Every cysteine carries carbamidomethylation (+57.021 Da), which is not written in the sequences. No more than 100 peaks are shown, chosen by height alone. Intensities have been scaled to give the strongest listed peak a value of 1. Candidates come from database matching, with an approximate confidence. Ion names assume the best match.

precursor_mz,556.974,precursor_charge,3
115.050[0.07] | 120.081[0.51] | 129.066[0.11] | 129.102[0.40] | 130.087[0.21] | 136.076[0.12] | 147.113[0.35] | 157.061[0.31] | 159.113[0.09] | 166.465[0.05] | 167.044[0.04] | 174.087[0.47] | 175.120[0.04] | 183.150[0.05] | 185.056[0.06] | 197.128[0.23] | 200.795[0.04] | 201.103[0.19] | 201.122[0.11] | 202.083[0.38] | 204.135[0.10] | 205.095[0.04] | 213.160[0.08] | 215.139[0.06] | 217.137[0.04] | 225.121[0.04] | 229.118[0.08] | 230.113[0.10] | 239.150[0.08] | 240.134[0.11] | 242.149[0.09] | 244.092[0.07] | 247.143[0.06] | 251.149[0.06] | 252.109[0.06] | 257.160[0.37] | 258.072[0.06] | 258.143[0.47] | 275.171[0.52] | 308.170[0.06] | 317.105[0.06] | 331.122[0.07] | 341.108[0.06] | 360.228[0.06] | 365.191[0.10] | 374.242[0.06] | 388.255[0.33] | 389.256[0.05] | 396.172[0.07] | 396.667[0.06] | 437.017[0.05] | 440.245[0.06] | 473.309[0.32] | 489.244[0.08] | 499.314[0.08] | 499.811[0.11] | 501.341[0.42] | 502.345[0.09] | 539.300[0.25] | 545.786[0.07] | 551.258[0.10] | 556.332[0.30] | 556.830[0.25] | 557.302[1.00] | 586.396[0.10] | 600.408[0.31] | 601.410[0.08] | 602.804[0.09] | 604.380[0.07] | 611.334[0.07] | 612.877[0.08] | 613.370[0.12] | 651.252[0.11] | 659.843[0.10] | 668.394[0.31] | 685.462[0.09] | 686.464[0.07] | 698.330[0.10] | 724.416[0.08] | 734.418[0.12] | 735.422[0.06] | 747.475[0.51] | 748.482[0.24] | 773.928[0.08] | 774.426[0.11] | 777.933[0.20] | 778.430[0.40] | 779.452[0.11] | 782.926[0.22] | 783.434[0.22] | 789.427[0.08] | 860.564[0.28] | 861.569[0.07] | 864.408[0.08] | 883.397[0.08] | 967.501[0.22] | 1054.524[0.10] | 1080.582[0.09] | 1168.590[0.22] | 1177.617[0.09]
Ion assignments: 147.113 = y1 +K, 275.171 = y2 +Q, 388.255 = y3 +I, 501.341 = y4 +L, 600.408 = y5 +V, 747.475 = y6 +F, 374.242 = y6 2+, 860.564 = y7 +L, 499.314 = y8 2+ +H, 612.877 = y10 2+ +LN, 734.418 = y12 2+ +DQ, 777.933 = y13 2+ +S, 202.083 = b2 +NS, 317.105 = b3 +D, 129.102 = y1-H2O, 130.087 = y1-NH3, 257.160 = y2-H2O, 258.143 = y2-NH3, 668.394 = y11-NH3 2+, 185.056 = b2-NH3, 396.172 = b7-H2O 2+, 396.667 = b7-NH3 2+, 174.087 = a2, 213.160 = int. VL, 242.149 = int. QL, 244.092 = int. DQ, 247.143 = int. FV, 251.149 = int. HL, 252.109 = int. NH, 331.122 = int. SDQ, 360.228 = int. LFV, 365.191 = int. LNH, 120.081 = immonium F, 389.256 = y3 M+1, 502.345 = y4 M+1, 601.410 = y5 M+1, 748.482 = y6 M+1, 861.569 = y7 M+1
Likeliest peptide: NSDQLNHLFVLIQK, probability 99%
PTMs: none
Calculated monoisotopic mass: 1667.8995 Da
Cleavages seen: 12 of 13
Observed mass: 1667.900 Da
Residues whose order the peaks leave open: L5-N6
Likely co-fragmented peptide: GLHQDFPSVVLVGLGK (3+, m/z 555.98): 204.135 = y2, 308.170 = b3, 473.309 = y5, 551.258 = b5, 586.396 = y6, 685.462 = y7, 698.330 = b6

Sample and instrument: Organism(s): Homo sapiens. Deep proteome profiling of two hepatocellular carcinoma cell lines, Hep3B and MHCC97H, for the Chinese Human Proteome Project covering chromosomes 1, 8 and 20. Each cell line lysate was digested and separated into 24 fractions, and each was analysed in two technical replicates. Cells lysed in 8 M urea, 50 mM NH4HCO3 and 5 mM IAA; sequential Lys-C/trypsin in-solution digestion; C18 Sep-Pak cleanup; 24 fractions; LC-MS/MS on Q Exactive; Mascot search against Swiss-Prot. Recorded for this sample: run type: fraction series; strain: Hep3B; material: cells; health: hepatocellular carcinoma; method: Q Exactive, data-dependent LC-MS/MS; fraction: fraction 16. Fragment ions were generated by HCD.